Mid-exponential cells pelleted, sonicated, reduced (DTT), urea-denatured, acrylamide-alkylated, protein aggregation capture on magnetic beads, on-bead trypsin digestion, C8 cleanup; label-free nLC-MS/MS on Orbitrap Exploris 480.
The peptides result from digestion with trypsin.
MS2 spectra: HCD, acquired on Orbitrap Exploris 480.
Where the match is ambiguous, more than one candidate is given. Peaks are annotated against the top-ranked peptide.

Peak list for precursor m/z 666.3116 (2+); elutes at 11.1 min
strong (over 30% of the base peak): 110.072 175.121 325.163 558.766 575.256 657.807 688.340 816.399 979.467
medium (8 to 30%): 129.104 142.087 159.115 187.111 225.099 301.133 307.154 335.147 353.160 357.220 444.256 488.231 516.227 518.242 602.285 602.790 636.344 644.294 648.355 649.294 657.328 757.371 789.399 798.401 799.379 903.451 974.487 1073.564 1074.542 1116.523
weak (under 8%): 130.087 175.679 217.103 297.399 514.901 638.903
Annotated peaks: 110.072: immonium H, 175.121: y1+, 225.099: int(SH), 301.133: int(HY), 325.163: a4+, 335.147: b4-H2O+, 353.160: b4+, 488.231: a5+, 516.227: b5+, 518.242: y4+, 558.766: y9++, 575.256: y5+, 602.285: y10++, 602.790: y10++ 13C, 644.294: b6+, 657.807: precursor-NH3++, 688.340: y6+, 757.371: b7+, 798.401: y7-H2O+, 799.379: y7-NH3+, 816.399: y7+, 979.467: y8+, 1116.523: y9+
Candidate: GASHYQLGNNDR, probability 99%
PTMs: none
Molecular formula: C54H82N20O20
Theoretical neutral mass: 1330.6014 Da
Precursor mass error: +5.4 ppm
Backbone bonds with an ion: 8 of 11
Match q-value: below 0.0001
Neutral mass: 1330.609 Da
Stretches of unproven order: G1-A2, N9-D11